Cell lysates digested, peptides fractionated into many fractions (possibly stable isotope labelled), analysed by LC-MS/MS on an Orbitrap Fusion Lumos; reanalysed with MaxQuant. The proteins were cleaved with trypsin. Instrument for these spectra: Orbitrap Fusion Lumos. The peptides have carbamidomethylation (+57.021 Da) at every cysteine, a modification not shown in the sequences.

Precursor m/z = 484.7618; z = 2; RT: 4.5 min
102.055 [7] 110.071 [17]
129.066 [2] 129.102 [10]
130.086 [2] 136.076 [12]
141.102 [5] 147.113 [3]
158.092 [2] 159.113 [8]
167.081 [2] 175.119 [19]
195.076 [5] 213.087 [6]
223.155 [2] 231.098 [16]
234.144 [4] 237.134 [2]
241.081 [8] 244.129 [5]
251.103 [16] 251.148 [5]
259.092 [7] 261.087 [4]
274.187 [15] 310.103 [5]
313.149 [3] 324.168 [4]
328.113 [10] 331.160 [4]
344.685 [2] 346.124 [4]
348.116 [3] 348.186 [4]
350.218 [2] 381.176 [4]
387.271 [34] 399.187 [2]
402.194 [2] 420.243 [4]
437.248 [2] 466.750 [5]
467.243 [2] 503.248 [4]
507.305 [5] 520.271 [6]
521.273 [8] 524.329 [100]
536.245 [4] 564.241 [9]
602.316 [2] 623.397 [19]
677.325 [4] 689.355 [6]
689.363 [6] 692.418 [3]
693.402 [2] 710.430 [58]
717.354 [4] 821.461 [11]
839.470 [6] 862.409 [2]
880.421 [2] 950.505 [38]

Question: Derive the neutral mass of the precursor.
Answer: 967.509 Da; that is (m/z − 1.00728) times 2.

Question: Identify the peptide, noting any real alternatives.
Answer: EESVHLVR
Confidence in the match: secure

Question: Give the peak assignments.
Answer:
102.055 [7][a(1)] 110.071 [17][immonium H]
129.066 [2][unknown] 129.102 [10][unknown]
130.086 [2][unknown] 136.076 [12][unknown]
141.102 [5][unknown] 147.113 [3][unknown]
158.092 [2][y(1)-NH3] 159.113 [8][unknown]
167.081 [2][unknown] 175.119 [19][y(1)]
195.076 [5][unknown] 213.087 [6][unknown]
223.155 [2][int HL-CO] 231.098 [16][a(2)]
234.144 [4][unknown] 237.134 [2][int VH]
241.081 [8][b(2)-H2O] 244.129 [5][unknown]
251.103 [16][unknown] 251.148 [5][int HL]
259.092 [7][b(2)] 261.087 [4][unknown]
274.187 [15][y(2)] 310.103 [5][unknown]
313.149 [3][unknown] 324.168 [4][int SVH]
328.113 [10][b(3)-H2O] 331.160 [4][unknown]
344.685 [2][unknown] 346.124 [4][b(3)]
348.116 [3][unknown] 348.186 [4][unknown]
350.218 [2][int VHL] 381.176 [4][unknown]
387.271 [34][y(3)] 399.187 [2][unknown]
402.194 [2][unknown] 420.243 [4][y(7)++]
437.248 [2][int SVHL] 466.750 [5][unknown]
467.243 [2][unknown] 503.248 [4][unknown]
507.305 [5][y(4)-NH3] 520.271 [6][unknown]
521.273 [8][unknown] 524.329 [100][y(4)]
536.245 [4][unknown] 564.241 [9][b(5)-H2O]
602.316 [2][unknown] 623.397 [19][y(5)]
677.325 [4][b(6)-H2O] 689.355 [6][unknown]
689.363 [6][unknown] 692.418 [3][y(6)-H2O]
693.402 [2][y(6)-NH3] 710.430 [58][y(6)]
717.354 [4][unknown] 821.461 [11][y(7)-H2O]
839.470 [6][y(7)] 862.409 [2][unknown]
880.421 [2][unknown] 950.505 [38][unknown]